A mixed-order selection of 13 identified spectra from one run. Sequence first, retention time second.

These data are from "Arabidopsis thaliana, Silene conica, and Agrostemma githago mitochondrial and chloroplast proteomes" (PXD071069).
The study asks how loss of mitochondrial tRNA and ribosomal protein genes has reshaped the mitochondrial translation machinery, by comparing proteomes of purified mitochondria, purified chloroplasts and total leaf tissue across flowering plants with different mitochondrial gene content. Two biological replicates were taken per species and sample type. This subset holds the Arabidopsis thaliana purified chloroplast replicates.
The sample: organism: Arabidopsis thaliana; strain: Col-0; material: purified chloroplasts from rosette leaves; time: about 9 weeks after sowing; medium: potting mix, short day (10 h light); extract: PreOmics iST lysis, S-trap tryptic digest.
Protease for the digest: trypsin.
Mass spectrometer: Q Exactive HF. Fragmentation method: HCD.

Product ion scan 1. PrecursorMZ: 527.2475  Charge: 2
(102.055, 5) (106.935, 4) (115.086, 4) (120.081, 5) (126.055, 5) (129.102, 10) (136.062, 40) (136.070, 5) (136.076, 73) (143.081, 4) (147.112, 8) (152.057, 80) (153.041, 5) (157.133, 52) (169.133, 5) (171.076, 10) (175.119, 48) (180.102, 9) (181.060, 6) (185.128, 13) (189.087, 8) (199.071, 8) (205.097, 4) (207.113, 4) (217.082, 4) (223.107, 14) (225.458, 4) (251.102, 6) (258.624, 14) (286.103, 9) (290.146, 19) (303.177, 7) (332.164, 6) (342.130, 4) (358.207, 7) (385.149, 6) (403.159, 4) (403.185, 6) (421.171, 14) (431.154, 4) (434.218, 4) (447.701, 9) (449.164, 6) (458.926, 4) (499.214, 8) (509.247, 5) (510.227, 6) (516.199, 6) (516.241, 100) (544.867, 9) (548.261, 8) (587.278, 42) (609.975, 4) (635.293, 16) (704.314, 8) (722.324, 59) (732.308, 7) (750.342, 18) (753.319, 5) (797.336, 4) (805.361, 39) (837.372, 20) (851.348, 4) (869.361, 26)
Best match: ALM[+15.9949]SSNMQR
Match probability: 90%
Ion assignments: 722.324 (y6), 157.133 (a2), 175.119 (y1), 805.361 (y7-CH4SO), 869.361 (y7), 635.293 (y5), 185.128 (b2), 548.261 (y4), 704.314 (y6-H2O), 303.177 (y2), 332.164 (b3), 851.348 (y7-H2O), 434.218 (y3)
Probably mixed in: ESSYAPEDR (2+, m/z 527.23): 217.082 (b2), 290.146 (y2), 516.241 (y4), 587.278 (y5), 750.342 (y6), 837.372 (y7)
tR = 10.6 min

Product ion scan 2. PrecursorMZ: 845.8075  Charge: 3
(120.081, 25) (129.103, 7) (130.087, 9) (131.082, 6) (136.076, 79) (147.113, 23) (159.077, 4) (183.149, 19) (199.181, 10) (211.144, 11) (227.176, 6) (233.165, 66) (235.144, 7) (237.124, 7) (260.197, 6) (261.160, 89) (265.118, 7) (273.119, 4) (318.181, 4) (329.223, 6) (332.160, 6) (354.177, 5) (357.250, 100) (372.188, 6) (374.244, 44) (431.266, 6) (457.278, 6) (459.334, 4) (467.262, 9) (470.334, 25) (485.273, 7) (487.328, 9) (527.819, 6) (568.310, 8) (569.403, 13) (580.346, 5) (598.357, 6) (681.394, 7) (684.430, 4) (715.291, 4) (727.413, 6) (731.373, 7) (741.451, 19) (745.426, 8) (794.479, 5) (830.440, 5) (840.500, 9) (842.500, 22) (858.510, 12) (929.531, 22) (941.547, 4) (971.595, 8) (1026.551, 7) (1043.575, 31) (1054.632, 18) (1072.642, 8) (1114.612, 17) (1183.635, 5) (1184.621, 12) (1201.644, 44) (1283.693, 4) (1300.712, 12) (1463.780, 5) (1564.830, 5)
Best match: FLILGGGSLLTYVSANSTGDVLPIK
Match probability: 99%
Ion assignments: 357.250 (y3), 261.160 (b2), 136.076 (imm(Y)), 233.165 (a2), 1201.644 (y12), 374.244 (b3), 1043.575 (y10), 120.081 (imm(F)), 470.334 (y4), 147.113 (y1), 929.531 (y9), 842.500 (y8), 183.149 (internal LP-CO), 741.451 (y7), 1054.632 (b11-H2O), 1114.612 (y11), 569.403 (y5), 1300.712 (y13), 858.510 (b9), 1184.621 (y12-NH3), 211.144 (internal LP), 199.181 (internal LI-CO), 130.087 (y1-NH3), 840.500 (b9-H2O), 487.328 (b4), 745.426 (b8), 1072.642 (b11), 971.595 (b10), 237.124 (internal TY-CO), 265.118 (internal TY), 1026.551 (y10-NH3), 129.103 (y1-H2O), 727.413 (b8-H2O), 227.176 (internal LI), 372.188 (internal VSAN), 260.197 (y2), 131.082 (internal SA-CO), 1183.635 (y12-H2O), 1564.830 (y15), 1463.780 (y14), 273.119 (internal SAN), 1283.693 (y13-NH3), 459.334 (a4), 684.430 (y6), 159.077 (internal SA)
tR = 145.2 min

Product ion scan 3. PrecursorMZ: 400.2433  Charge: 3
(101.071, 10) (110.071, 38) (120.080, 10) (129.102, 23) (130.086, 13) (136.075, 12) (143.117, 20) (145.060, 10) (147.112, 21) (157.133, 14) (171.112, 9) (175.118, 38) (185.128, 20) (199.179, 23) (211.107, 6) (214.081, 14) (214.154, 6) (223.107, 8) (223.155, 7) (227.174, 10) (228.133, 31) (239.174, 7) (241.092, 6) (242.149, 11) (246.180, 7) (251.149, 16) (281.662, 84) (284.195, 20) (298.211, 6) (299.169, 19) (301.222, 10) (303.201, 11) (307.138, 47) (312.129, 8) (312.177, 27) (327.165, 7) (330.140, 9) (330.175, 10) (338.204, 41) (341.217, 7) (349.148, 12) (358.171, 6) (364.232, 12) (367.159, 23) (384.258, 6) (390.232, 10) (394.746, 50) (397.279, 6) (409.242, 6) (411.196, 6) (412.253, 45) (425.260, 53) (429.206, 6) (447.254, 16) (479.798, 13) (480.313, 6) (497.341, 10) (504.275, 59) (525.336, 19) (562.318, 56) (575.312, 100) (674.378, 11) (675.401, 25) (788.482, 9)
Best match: LAVQLVAGGSGVK
Match probability: 99%
Ion assignments: 575.312 (y7), 504.275 (y6), 412.253 (b4), 228.133 (internal VAG), 129.102 (y1-H2O), 147.112 (y1), 185.128 (b2), 284.195 (b3), 299.169 (internal AVQ), 525.336 (b5), 447.254 (y5), 157.133 (a2), 130.086 (y1-NH3), 303.201 (y3), 674.378 (y8), 390.232 (y4), 497.341 (a5), 101.071 (imm(Q)), 341.217 (internal VQL), 246.180 (y2), 384.258 (a4)
tR = 68.9 min

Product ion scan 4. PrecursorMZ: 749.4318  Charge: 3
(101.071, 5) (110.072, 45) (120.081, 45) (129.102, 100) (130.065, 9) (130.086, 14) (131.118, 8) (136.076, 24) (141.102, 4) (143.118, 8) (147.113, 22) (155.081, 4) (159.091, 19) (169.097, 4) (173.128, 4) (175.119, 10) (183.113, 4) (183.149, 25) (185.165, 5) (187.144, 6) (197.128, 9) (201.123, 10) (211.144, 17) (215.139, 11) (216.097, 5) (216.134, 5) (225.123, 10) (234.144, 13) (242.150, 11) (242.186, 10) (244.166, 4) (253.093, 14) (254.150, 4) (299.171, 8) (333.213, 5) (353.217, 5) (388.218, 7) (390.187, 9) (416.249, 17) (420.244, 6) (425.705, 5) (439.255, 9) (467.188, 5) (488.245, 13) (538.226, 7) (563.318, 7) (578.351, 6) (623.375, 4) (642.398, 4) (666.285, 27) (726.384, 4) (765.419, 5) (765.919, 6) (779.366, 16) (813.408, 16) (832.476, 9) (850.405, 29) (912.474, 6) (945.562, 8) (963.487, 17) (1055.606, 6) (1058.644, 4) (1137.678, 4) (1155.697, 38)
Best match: HDVDAQIALKPLIDLALSVSK
Match probability: 99%
Ion assignments: 129.102 (y1-H2O), 110.072 (imm(H)), 1155.697 (y11), 850.405 (b8), 666.285 (b6), 147.113 (y1), 963.487 (b9), 779.366 (b7), 130.086 (y1-NH3), 253.093 (b2), 234.144 (y2), 390.187 (b7 2+), 439.255 (internal PLID), 832.476 (y8), 945.562 (y9), 538.226 (b5), 765.919 (b14 2+ isotope), 578.351 (y11 2+), 420.244 (y4), 765.419 (b14 2+), 467.188 (b4), 425.705 (b8 2+), 216.134 (y2-H2O), 101.071 (imm(Q)), 333.213 (y3), 1058.644 (y10), 623.375 (internal PLIDLA), 642.398 (y12 2+), 1137.678 (y11-H2O)
tR = 130.3 min

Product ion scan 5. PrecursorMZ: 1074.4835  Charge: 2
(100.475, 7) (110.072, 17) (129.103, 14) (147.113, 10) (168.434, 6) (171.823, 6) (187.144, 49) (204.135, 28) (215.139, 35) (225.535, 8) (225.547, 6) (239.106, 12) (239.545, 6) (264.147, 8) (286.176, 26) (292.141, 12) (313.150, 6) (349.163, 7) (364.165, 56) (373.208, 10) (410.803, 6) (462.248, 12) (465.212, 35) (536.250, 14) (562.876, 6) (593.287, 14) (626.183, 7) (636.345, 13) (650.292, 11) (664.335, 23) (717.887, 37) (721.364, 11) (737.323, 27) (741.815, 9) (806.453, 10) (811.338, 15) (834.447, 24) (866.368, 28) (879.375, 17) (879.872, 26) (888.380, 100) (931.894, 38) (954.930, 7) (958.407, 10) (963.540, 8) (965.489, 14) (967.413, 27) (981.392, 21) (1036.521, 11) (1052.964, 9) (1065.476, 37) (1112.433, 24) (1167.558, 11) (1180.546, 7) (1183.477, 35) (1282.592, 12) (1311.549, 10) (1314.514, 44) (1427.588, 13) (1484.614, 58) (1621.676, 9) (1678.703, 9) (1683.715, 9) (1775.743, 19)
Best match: TIASPGHGIMAMDESNATC[+57.0215]GK
Match probability: 99%
Ion assignments: 888.380 (y17 2+), 1484.614 (y14), 364.165 (y3), 187.144 (a2), 1314.514 (y12), 931.894 (y18 2+), 1065.476 (prec-H2O 2+), 1183.477 (y11), 215.139 (b2), 465.212 (y4), 866.368 (y8), 204.135 (y2), 967.413 (y19 2+), 737.323 (y7), 879.872 (y17-NH3 2+), 286.176 (b3), 834.447 (b9), 1112.433 (y10), 664.335 (b7), 981.392 (y9), 1775.743 (y17), 110.072 (imm(H)), 879.375 (y17-H2O 2+), 811.338 (y15 2+), 593.287 (internal PGHGIM), 129.103 (y1-H2O), 965.489 (b10), 536.250 (y5), 1427.588 (y13), 636.345 (a7), 292.141 (internal PGH), 462.248 (internal PGHGI), 1282.592 (b13), 721.364 (b8), 1036.521 (b11), 1167.558 (b12), 650.292 (y6), 373.208 (b4), 806.453 (a9), 958.407 (y19-H2O 2+), 147.113 (y1), 1621.676 (y15), 1678.703 (y16), 349.163 (internal PGHG), 313.150 (internal ASPG)
tR = 63.0 min

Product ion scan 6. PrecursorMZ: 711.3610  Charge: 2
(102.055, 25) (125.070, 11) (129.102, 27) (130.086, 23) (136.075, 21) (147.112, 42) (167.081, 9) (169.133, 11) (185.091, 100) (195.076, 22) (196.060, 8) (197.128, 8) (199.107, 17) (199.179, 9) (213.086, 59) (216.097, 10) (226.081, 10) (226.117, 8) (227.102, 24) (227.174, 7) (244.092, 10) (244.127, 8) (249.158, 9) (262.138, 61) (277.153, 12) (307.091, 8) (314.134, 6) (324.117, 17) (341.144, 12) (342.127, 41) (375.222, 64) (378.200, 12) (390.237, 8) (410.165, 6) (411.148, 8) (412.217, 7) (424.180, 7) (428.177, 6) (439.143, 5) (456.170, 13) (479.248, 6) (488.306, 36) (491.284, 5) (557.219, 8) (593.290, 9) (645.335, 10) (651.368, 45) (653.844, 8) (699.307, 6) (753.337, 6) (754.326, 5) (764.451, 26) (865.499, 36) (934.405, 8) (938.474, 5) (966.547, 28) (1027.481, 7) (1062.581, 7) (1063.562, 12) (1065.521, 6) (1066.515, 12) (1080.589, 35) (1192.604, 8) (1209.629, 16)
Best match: DPENTTLYILDK
Match probability: 99%
Ion assignments: 185.091 (a2), 375.222 (y3), 262.138 (y2), 213.086 (b2), 651.368 (y5), 147.112 (y1), 342.127 (b3), 865.499 (y7), 488.306 (y4), 1080.589 (y9), 966.547 (y8), 129.102 (y1-H2O), 764.451 (y6), 102.055 (imm(E)), 227.102 (internal PE), 130.086 (y1-NH3), 195.076 (b2-H2O), 136.075 (imm(Y)), 324.117 (b3-H2O), 199.107 (internal PE-CO), 1209.629 (y10), 456.170 (b4), 277.153 (internal LY), 341.144 (internal PEN), 378.200 (internal TLY), 1063.562 (y9-NH3), 216.097 (internal NT), 226.081 (internal EN-H2O), 244.092 (internal EN), 645.335 (y11-NH3 2+), 199.179 (internal IL-CO), 249.158 (internal LY-CO), 244.127 (y2-H2O), 1192.604 (y10-NH3), 557.219 (b5), 653.844 (y11 2+), 390.237 (internal LYI), 934.405 (b8), 1062.581 (y9-H2O), 227.174 (internal IL), 479.248 (internal TTLY), 428.177 (a4), 314.134 (a3), 753.337 (b7-H2O), 491.284 (internal TLYI), 754.326 (b7-NH3), 439.143 (b4-NH3)
tR = 91.1 min

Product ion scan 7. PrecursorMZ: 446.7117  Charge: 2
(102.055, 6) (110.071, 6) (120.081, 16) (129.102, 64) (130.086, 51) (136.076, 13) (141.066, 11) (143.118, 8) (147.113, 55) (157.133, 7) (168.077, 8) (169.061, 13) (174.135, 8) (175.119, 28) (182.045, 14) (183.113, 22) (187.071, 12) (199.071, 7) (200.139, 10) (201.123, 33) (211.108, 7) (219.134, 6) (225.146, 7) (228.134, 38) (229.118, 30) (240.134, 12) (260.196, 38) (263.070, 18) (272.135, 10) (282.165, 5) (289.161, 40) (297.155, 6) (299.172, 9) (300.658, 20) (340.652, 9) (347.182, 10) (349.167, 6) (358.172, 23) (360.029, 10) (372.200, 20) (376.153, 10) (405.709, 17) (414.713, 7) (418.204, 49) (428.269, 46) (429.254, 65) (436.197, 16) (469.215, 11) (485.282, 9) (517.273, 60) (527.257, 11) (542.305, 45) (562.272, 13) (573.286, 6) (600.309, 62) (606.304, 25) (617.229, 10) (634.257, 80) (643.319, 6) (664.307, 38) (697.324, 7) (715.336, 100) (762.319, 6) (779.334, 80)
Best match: IDM[+15.9949]VENR
Match probability: 99%
Ion assignments: 715.336 (y6-CH4SO), 779.334 (y6), 600.309 (y5-CH4SO), 517.273 (y4), 418.204 (y3), 289.161 (y2), 664.307 (y5), 201.123 (a2), 229.118 (b2), 175.119 (y1), 272.135 (y2-NH3), 376.153 (b3), 211.108 (b2-H2O), 414.713 (prec-CH4SO 2+), 102.055 (imm(E))
tR = 20.6 min

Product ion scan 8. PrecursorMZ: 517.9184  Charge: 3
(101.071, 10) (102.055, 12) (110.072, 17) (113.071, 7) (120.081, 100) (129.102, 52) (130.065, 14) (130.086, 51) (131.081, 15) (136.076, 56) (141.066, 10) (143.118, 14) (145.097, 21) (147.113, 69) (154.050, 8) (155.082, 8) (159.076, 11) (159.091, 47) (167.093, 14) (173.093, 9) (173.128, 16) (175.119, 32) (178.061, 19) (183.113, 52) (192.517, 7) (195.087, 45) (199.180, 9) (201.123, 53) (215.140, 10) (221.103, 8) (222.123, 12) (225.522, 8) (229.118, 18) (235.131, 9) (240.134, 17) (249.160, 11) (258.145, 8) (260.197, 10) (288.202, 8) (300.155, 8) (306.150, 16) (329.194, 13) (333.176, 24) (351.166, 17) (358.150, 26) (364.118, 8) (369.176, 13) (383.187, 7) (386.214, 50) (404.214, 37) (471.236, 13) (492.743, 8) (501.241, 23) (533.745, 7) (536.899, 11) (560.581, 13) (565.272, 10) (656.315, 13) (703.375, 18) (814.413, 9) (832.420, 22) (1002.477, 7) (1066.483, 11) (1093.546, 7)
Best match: EVGTVSM[+15.9949]EWLAGEK
Match probability: 99%
Ion assignments: 147.113 (y1), 201.123 (a2), 129.102 (y1-H2O), 130.086 (y1-NH3), 159.091 (imm(W)), 404.214 (y4), 333.176 (y3), 832.420 (y7), 703.375 (y6), 229.118 (b2), 167.093 (y3 2+), 369.176 (b4-H2O), 102.055 (a1), 1066.483 (y9), 814.413 (y7-H2O), 364.118 (internal SM[+15.9949]E), 258.145 (a3), 533.745 (y9 2+)
tR = 76.9 min

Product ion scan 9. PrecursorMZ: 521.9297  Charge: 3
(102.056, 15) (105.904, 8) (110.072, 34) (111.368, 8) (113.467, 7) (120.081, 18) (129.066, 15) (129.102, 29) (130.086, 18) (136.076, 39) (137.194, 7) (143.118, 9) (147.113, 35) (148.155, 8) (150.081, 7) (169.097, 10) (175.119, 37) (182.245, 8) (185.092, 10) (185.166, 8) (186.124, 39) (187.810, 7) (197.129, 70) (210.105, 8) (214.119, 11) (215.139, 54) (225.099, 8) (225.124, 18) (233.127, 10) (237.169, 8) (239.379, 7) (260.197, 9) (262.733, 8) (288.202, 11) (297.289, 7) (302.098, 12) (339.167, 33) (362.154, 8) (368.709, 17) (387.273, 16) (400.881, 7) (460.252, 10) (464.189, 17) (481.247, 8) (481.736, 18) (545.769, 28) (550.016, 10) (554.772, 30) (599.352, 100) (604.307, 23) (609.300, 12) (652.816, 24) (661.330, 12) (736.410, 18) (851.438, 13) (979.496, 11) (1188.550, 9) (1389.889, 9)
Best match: ELNVEQDHPDVLR
Match probability: 99%
Ion assignments: 599.352 (y5), 215.139 (a2), 186.124 (internal NV-CO), 175.119 (y1), 110.072 (imm(H)), 339.167 (b3-H2O), 554.772 (y9 2+), 545.769 (y9-H2O 2+), 652.816 (y11-NH3 2+), 604.307 (y10 2+), 481.736 (y8-NH3 2+), 225.124 (b2-H2O), 736.410 (y6), 368.709 (y6 2+), 387.273 (y3), 102.056 (a1), 851.438 (y7), 661.330 (y11 2+), 288.202 (y2), 214.119 (internal NV), 979.496 (y8), 481.247 (y8-H2O 2+)
tR = 58.4 min

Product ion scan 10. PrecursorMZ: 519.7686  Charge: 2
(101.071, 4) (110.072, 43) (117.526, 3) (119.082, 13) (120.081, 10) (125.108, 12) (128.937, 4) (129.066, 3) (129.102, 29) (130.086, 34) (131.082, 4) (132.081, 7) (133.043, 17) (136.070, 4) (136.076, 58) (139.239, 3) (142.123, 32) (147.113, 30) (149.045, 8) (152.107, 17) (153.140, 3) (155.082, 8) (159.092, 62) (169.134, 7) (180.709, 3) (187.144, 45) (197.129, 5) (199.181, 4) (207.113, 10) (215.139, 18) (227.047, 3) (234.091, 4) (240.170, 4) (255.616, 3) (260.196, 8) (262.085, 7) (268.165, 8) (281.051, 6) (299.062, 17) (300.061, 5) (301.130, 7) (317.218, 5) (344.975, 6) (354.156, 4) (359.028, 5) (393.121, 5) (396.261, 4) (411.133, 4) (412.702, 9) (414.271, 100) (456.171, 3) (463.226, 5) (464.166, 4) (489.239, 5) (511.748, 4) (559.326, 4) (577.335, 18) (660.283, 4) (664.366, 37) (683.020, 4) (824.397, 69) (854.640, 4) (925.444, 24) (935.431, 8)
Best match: LTC[+57.0215]SYPGIK
Match probability: 99%
Ion assignments: 414.271 (y4), 824.397 (y7), 136.076 (imm(Y)), 187.144 (a2), 664.366 (y6), 130.086 (y1-NH3), 147.113 (y1), 129.102 (y1-H2O), 925.444 (y8), 577.335 (y5), 215.139 (b2), 133.043 (imm(C(cam))), 412.702 (y7 2+), 268.165 (internal PGI), 260.196 (y2), 155.082 (internal PG), 262.085 (internal TC[+57.0215]), 463.226 (y8 2+), 393.121 (internal C[+57.0215]SY-H2O), 197.129 (b2-H2O), 317.218 (y3), 396.261 (y4-H2O), 234.091 (internal TC[+57.0215]-CO), 411.133 (internal C[+57.0215]SY)
tR = 40.1 min

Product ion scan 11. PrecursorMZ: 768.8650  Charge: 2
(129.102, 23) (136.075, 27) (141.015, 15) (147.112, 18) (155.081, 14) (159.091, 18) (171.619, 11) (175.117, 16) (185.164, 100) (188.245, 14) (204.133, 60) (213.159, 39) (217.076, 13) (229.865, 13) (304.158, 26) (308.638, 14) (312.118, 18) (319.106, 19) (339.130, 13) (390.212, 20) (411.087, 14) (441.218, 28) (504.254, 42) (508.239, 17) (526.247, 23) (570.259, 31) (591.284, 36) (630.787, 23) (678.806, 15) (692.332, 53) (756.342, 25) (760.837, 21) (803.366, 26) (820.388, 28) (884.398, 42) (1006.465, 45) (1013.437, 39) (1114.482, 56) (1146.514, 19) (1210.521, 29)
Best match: VLNGM[+15.9949]WQTSGGWGK
Match probability: 99%
Ion assignments: 185.164 (a2), 204.133 (y2), 692.332 (y7), 1006.465 (y9), 504.254 (y5), 213.159 (b2), 591.284 (y6), 1210.521 (y11), 820.388 (y8), 803.366 (y8-NH3), 129.102 (y1-H2O), 390.212 (y3), 319.106 (internal NGM[+15.9949]), 159.091 (imm(W)), 147.112 (y1)
tR = 71.8 min

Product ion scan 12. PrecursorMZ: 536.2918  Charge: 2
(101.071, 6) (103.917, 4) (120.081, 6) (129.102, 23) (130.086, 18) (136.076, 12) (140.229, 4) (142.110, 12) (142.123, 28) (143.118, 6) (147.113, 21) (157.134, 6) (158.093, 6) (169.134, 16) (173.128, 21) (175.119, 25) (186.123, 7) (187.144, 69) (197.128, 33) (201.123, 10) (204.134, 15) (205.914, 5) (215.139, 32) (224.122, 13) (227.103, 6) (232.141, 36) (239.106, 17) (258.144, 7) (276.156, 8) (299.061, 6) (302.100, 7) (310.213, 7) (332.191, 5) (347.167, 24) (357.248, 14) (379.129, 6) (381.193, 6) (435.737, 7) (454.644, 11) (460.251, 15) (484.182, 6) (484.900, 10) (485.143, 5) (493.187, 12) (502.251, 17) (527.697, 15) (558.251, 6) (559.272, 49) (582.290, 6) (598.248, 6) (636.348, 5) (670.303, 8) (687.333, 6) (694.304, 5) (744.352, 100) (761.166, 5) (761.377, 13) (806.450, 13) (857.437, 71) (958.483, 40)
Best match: ITIGQGPEEK
Match probability: 90%
Ion assignments: 744.352 (y7), 857.437 (y8), 187.144 (a2), 559.272 (y5), 958.483 (y9), 197.128 (b2-H2O), 215.139 (b2), 129.102 (y1-H2O), 147.113 (y1), 130.086 (y1-NH3), 502.251 (y4), 276.156 (y2), 670.303 (y6-NH3), 258.144 (y2-H2O), 310.213 (b3-H2O), 101.071 (imm(Q)), 687.333 (y6), 227.103 (internal PE)
tR = 28.3 min

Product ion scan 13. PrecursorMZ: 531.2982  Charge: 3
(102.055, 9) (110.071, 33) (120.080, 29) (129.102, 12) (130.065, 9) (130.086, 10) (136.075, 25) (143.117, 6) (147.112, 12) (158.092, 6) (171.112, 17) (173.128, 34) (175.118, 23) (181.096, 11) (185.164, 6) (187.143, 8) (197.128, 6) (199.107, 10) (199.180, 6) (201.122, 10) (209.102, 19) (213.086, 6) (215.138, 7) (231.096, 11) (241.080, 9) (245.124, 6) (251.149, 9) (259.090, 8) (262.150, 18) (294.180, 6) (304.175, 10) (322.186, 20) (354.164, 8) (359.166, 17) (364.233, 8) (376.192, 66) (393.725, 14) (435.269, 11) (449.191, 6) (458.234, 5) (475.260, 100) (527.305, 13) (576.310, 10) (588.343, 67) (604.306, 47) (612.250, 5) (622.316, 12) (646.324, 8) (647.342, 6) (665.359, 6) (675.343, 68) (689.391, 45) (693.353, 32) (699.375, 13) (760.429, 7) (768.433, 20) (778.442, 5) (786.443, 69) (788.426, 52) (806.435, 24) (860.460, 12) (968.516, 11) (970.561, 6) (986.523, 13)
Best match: EELLHALPTLVNSR
Match probability: 99%
Ion assignments: 475.260 (y4), 786.443 (y7), 675.343 (b6-H2O), 588.343 (y5), 376.192 (y3), 788.426 (b7-H2O), 604.306 (b5-H2O), 689.391 (y6), 110.071 (imm(H)), 693.353 (b6), 806.435 (b7), 175.118 (y1), 768.433 (y7-H2O), 322.186 (internal LHA), 209.102 (internal HA), 262.150 (y2), 171.112 (internal PT-CO), 359.166 (y3-NH3), 393.725 (y7 2+), 986.523 (b9-H2O), 622.316 (b5), 181.096 (internal PT-H2O), 435.269 (internal LLHA), 231.096 (a2), 199.107 (internal PT), 251.149 (internal LH), 241.080 (b2-H2O), 102.055 (a1), 187.143 (internal TL-CO), 354.164 (b3-H2O), 259.090 (b2), 364.233 (internal LLH), 215.138 (internal TL), 158.092 (y1-NH3), 245.124 (y2-NH3), 970.561 (y9), 197.128 (internal TL-H2O), 665.359 (a6), 458.234 (y4-NH3), 778.442 (a7)
tR = 109.8 min